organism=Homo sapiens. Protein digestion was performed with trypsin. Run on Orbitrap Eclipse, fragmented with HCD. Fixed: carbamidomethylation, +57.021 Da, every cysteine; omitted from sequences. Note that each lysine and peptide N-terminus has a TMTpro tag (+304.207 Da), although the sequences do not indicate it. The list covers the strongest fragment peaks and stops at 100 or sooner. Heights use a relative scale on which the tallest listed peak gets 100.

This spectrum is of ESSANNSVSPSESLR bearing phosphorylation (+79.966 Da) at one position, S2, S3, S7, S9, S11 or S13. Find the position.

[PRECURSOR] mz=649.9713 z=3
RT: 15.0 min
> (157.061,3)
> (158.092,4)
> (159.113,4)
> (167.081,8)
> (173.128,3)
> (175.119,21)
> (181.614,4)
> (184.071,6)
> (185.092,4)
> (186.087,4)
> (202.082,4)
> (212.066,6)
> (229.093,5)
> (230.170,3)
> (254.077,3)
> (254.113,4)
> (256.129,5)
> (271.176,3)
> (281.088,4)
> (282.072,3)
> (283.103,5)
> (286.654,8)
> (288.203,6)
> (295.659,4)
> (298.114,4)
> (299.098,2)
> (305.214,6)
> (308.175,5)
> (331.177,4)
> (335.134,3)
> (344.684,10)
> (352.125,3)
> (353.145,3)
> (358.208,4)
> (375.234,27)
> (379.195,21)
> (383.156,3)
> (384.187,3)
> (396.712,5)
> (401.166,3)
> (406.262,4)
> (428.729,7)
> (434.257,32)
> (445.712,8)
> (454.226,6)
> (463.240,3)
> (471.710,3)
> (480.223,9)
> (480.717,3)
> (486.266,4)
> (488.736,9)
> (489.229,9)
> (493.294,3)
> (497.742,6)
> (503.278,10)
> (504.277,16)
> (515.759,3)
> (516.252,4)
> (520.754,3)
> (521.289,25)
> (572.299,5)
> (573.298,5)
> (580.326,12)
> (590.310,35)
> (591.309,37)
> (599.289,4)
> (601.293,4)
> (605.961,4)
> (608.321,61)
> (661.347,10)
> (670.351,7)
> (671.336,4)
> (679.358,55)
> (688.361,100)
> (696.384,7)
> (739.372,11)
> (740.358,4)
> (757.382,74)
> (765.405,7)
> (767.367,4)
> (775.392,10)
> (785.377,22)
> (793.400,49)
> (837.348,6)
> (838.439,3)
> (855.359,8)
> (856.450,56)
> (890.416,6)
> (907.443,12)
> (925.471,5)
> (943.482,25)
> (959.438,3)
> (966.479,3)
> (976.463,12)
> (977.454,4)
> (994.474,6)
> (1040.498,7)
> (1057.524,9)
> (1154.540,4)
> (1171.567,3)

The site that agrees with y7 at 855.359 and b7 at 994.474 is S9 and not S7. A fit to y6++ at 344.684, y5 at 591.309 and y6 at 688.361 is obtained with S9 and not with S11. Ion evidence (y3 at 375.234, y5 at 591.309 and y6 at 688.361) fits S9, not S13. So it is S9: ESSANNSVS[Phospho]PSESLR.

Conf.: 0.99
Ion assignments: 158.092 -> y1-NH3, 167.081 -> int. PS-H2O, 175.119 -> y1, 184.071 -> int. NS-H2O, 185.092 -> int. PS, 186.087 -> int. AN, 202.082 -> int. NS, 229.093 -> int. NN, 271.176 -> y2-NH3, 288.203 -> y2, 305.214 -> intact tag, 344.684 -> y6++, 358.208 -> y3-NH3, 375.234 -> y3, 379.195 -> y7-H3PO4++, 401.166 -> int. PSES, 406.262 -> a1, 428.729 -> y8-H3PO4++, 434.257 -> b1, 486.266 -> y4-H2O, 493.294 -> a2, 503.278 -> b2-H2O, 504.277 -> y4, 521.289 -> b2, 573.298 -> y5-H2O, 580.326 -> a3, 590.310 -> b3-H2O, 591.309 -> y5, 608.321 -> b3, 661.347 -> b4-H2O, 670.351 -> y6-H2O, 671.336 -> y6-NH3, 679.358 -> b4, 688.361 -> y6, 757.382 -> y7-H3PO4, 765.405 -> a5, 775.392 -> b5-H2O, 793.400 -> b5, 837.348 -> y7-H2O, 855.359 -> y7, 856.450 -> y8-H3PO4, 890.416 -> b6-NH3, 907.443 -> b6, 943.482 -> y9-H3PO4, 966.479 -> a7, 976.463 -> b7-H2O, 977.454 -> b7-NH3, 994.474 -> b7, 1057.524 -> y10-H3PO4, 1171.567 -> y11-H3PO4